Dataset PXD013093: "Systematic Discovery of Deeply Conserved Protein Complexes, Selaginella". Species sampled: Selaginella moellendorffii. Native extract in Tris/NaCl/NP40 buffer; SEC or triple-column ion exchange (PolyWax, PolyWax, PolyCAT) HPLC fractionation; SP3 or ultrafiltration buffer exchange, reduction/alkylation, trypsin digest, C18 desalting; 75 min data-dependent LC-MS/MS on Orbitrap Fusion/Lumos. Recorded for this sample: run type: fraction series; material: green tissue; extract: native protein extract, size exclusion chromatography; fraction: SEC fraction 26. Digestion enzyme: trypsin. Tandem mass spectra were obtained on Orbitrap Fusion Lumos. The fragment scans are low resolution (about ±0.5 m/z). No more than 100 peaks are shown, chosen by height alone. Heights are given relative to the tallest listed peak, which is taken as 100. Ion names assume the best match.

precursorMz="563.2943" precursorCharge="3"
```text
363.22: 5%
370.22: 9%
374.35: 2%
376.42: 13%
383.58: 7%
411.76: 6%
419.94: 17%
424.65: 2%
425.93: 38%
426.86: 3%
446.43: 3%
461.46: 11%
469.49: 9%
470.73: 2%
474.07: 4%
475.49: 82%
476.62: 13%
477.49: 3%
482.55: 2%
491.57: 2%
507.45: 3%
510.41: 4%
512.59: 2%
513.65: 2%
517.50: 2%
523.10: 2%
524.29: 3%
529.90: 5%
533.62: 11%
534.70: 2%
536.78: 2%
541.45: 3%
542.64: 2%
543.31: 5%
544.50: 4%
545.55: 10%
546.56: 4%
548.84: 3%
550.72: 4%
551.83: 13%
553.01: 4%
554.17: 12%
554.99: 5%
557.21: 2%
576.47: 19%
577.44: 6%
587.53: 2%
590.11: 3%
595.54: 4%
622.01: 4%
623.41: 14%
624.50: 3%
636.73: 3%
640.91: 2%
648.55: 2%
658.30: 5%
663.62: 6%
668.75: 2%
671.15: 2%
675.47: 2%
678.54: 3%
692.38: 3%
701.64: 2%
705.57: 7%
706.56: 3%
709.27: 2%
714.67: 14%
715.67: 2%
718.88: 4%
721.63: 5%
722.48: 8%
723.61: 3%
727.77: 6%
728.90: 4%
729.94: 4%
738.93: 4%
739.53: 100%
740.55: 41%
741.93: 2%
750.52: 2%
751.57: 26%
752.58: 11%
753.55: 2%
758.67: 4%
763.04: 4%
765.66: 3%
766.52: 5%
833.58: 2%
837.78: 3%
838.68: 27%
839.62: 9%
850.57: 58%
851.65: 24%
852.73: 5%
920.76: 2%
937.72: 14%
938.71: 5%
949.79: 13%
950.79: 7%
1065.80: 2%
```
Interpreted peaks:
* 374.35 = y3
* 376.42 = b6++
* 419.94 = y7++
* 425.93 = b7++
* 461.46 = y4
* 469.49 = y8++
* 475.49 = b8++
* 510.41 = b4
* 533.62 = y9++
* 576.47 = y5
* 577.44 = y5 isotope
* 623.41 = b5
* 624.50 = b5 isotope
* 714.67 = b12++
* 739.53 = y6
* 740.55 = y6 isotope
* 751.57 = b6
* 752.58 = b6 isotope
* 838.68 = y7
* 839.62 = y7 isotope
* 850.57 = b7
* 851.65 = b7 isotope
* 937.72 = y8
* 938.71 = y8 isotope
* 949.79 = b8
* 950.79 = b8 isotope
* 1065.80 = y9
Proposed peptide: YAQFIQVVYDSLNK
Reliability: high
Modifications: none; Molecular formula: C79H118N18O23; Bonds covered: 9 of 13; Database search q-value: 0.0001; Observed mass: 1686.861 Da; Order not shown by the fragments: Y1-F4, N13-K14